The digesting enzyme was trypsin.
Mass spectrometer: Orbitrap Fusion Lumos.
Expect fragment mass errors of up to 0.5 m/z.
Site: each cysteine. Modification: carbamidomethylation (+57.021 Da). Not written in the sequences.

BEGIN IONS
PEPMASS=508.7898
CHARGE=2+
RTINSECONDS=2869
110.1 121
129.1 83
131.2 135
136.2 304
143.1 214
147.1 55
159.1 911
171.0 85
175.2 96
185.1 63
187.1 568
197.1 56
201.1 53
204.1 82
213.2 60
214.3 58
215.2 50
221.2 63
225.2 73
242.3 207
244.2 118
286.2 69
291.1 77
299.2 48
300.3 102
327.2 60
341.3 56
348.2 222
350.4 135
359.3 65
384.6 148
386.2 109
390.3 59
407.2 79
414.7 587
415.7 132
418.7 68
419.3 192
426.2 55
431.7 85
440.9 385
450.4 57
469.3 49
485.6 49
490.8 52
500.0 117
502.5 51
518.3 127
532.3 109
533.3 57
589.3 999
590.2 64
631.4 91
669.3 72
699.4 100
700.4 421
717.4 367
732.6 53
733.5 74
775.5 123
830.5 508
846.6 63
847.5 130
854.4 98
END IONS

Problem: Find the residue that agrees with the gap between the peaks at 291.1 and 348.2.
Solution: That is a gap of 57.1, so it matches glycine (G) (residue mass 57.0).

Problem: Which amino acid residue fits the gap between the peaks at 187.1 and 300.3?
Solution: Measured gap 113.2 versus residue mass 113.1: a match to leucine or isoleucine (L/I).

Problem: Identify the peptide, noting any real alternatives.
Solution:
  SVIQGLAGSGK (99%)

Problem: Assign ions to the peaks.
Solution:
mz,ion
147.1,y1
204.1,y2
291.1,y3
348.2,y4
419.3,y5
532.3,y6
589.3,y7
717.4,y8
359.3,y8^2
830.5,y9
187.1,b2
300.3,b3
669.3,b7
129.1,y1-H2O
699.4,y8-H2O
700.4,y8-NH3
350.4,y8-H2O^2
159.1,a2
500.0,precursor-H2O^2
590.2,y7 13C

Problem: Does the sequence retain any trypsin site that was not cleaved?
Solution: No.

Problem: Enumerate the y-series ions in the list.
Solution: y1, y2, y3, y4, y5, y6, y7, y8 and y9.